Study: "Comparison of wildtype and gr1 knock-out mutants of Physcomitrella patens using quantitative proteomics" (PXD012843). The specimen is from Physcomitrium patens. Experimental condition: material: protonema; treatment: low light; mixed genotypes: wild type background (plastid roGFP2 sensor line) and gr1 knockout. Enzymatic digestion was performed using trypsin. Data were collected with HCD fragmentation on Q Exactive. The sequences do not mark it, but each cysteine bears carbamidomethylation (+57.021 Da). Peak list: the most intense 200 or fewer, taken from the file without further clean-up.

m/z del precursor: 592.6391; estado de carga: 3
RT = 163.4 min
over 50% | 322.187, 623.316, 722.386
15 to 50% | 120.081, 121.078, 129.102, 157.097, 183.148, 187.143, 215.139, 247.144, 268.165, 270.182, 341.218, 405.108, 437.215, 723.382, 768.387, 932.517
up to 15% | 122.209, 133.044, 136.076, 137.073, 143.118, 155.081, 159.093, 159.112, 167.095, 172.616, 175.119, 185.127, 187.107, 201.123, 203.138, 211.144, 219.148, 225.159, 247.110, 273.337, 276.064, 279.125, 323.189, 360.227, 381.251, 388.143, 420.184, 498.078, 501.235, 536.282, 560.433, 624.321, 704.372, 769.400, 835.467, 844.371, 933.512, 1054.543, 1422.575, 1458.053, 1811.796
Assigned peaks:
mz,ion
120.081,immonium F
129.102,a2+
133.044,immonium C(cam)
157.097,b2+
159.112,int. VS-CO
175.119,y1+
183.148,int. PL-CO
185.127,int. LA
187.107,int. VS
211.144,int. PL
270.182,b3+
276.064,int. CD
322.187,y2+
323.189,y2+ isotope
341.218,b4+
405.108,int. CDE
420.184,y3-NH3+
437.215,y3+
536.282,y4+
623.316,y5+
624.321,y5+ isotope
704.372,y6-H2O+
722.386,y6+
835.467,y7+
932.517,y8+
Hits:
1. GVLAVCDEPLVSVDFR [99%]
Elemental formula: C78H126N20O25S; Calculated mass: 1774.8924 Da; Precursor error: +1.7 ppm; Intensity explained: 58%; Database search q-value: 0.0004; Measured neutral mass: 1774.895 Da